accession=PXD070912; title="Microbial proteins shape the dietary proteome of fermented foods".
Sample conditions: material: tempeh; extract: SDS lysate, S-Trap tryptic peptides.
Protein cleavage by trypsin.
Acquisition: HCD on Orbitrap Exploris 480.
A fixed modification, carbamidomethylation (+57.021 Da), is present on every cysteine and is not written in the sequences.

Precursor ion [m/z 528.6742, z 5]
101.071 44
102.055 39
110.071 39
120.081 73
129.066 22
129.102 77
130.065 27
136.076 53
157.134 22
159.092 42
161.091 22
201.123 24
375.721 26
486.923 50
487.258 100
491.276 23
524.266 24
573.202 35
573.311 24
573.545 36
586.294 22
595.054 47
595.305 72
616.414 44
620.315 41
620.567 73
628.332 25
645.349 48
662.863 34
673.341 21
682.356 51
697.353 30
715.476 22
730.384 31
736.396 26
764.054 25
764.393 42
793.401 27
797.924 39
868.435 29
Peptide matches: {"GAVYWEPNKPLTIEEFHMPRPK": "tentative"}
Precursor neutral mass: 2638.335 Da
Identified fragments:
m/z 797.924: y13++
m/z 645.349: y16+++
m/z 129.066: b2+
m/z 628.332: b11++
m/z 129.102: y1-H2O+
m/z 101.071: a2+
m/z 102.055: immonium E
m/z 110.071: immonium H
m/z 120.081: immonium F
m/z 136.076: immonium Y
m/z 159.092: immonium W